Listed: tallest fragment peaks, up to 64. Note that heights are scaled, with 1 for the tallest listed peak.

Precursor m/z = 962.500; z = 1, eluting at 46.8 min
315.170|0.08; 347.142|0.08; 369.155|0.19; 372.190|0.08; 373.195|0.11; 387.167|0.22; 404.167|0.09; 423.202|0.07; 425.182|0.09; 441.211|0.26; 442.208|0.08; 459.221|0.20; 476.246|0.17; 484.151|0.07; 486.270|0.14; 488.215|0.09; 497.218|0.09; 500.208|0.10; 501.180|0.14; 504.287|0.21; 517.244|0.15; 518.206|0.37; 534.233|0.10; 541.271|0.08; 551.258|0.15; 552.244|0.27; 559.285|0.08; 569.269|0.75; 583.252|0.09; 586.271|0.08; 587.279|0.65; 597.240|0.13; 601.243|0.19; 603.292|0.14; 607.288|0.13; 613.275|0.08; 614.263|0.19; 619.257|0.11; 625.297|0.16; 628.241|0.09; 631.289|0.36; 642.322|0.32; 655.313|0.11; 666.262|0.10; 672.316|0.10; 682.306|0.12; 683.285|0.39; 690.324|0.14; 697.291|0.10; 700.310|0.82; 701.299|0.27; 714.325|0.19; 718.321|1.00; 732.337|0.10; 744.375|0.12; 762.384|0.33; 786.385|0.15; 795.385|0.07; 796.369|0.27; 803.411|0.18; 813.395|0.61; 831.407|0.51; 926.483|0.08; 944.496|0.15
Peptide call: TVNGSQMLL
Probability: 99%
Mods: none
Molecular formula: C40H71N11O14S
Calculated monoisotopic mass: 961.4903 Da
Bonds covered: 7 of 8
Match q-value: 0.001
Source protein: Growth/differentiation factor 15 (GDF15, Q99988)
Position in protein: 8-16
Organism: Homo sapiens
Observed mass: 961.493 Da
Residues whose order the peaks leave open: T1-V2
Peak identities: 718.321 is b7, 700.310 is b7-H2O, 569.269 is b6-H2O, 587.279 is b6, 813.395 is b8-H2O, 831.407 is b8, 762.384 is y7, 701.299 is b7-NH3, 441.211 is b5-H2O, 387.167 is internal NGSQ, 504.287 is y4, 459.221 is b5, 803.411 is a8, 944.496 is parent-H2O, 486.270 is y4-H2O, 690.324 is a7, 744.375 is y7-H2O, 373.195 is internal QML, 404.167 is internal GSQM, 372.190 is b4, 442.208 is b5-H2O isotope, 347.142 is internal SQM, 315.170 is b3, 559.285 is a6

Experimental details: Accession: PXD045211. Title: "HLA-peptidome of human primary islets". The sample comes from Homo sapiens. Sample details: material: pancreatic islets; clinical group: non-diabetic donor; treatment: none (untreated); extract: HLA class I-bound peptides (W6/32 immunoprecipitation). Keep in mind that nobody digested this sample with a protease before measuring it. Spectrometer: timsTOF SCP.